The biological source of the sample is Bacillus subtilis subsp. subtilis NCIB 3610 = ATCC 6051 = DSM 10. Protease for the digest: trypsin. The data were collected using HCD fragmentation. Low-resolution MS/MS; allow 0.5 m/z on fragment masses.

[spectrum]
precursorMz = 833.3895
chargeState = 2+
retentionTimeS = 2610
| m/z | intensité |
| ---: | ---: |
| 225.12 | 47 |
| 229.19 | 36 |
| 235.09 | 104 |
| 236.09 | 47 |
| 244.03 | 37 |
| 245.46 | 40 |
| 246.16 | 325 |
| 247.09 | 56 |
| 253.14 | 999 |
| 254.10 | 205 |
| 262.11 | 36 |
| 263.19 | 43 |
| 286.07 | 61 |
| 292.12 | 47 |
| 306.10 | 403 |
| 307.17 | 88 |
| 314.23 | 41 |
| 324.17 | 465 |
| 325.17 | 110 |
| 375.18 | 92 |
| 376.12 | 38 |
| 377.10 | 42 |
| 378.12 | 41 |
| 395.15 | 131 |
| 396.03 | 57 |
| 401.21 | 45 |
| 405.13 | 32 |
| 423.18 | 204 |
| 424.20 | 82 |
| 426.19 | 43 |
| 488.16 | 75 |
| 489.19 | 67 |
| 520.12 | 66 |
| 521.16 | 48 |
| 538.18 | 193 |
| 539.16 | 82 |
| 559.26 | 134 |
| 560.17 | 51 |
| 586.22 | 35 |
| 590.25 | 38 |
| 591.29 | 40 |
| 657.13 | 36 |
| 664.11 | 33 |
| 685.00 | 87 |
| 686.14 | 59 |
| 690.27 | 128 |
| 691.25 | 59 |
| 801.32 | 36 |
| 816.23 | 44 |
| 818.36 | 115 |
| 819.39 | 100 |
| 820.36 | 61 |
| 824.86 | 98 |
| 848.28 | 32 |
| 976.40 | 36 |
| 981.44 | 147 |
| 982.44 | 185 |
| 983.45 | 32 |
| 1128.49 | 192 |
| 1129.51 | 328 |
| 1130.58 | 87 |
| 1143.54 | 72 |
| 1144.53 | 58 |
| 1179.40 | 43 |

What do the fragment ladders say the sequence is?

Precursor m/z 833.3895 at 2+ works out to 1664.764 Da neutral mass.

We read the y series from the C-terminus, starting from water plus a proton (19.018):
y2 246.16: +227.14 = a gap (could be A + R, or K/Q + V, or L/I + N, in either order)
y3 375.18: +129.02 = E
y4 488.16: +112.98 = L/I
y5 559.26: +71.10 = A
y6 690.27: +131.01 = M
y7 818.36: +128.09 = K/Q
y8 981.44: +163.08 = Y
y9 1128.49: +147.05 = F
Interval from the last y ion to the full peptide (MH+): 537.28 = an unassigned stretch

With a proton (1.007) as the starting point, the b ladder from the N-terminus reads:
b2 253.14: +252.13 = a gap (could be D + H, in either order)
b3 324.17: +71.03 = A
b4 423.18: +99.01 = V
b5 538.18: +115.00 = D
b7 848.28: +310.10 = a gap (could be F + Y, or M(+15.99) + Y, in either order)
b8 976.40: +128.12 = K/Q

Combined: <gap 252.13>AVDFY(K/Q)MALE<gap 227.14>. These steps give only the mass of each gap. L = Leu or Ile.

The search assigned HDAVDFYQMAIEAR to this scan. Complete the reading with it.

- HD: calculated 252.086, observed 252.13
- AR: calculated 227.138, observed 227.14
Total: 1664.762 Da calculated, 1664.764 Da from the precursor.

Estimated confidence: 99%
Assigned peaks: 225.12 a2, 235.09 b2-H2O, 246.16 y2, 253.14 b2, 306.10 b3-H2O, 324.17 b3, 375.18 y3, 395.15 a4, 405.13 b4-H2O, 423.18 b4, 424.20 b4 isotope, 488.16 y4, 520.12 b5-H2O, 538.18 b5, 539.16 b5 isotope, 559.26 y5, 560.17 y5 isotope, 690.27 y6, 691.25 y6 isotope, 801.32 y7-NH3, 818.36 y7, 848.28 b7, 976.40 b8, 981.44 y8, 1128.49 y9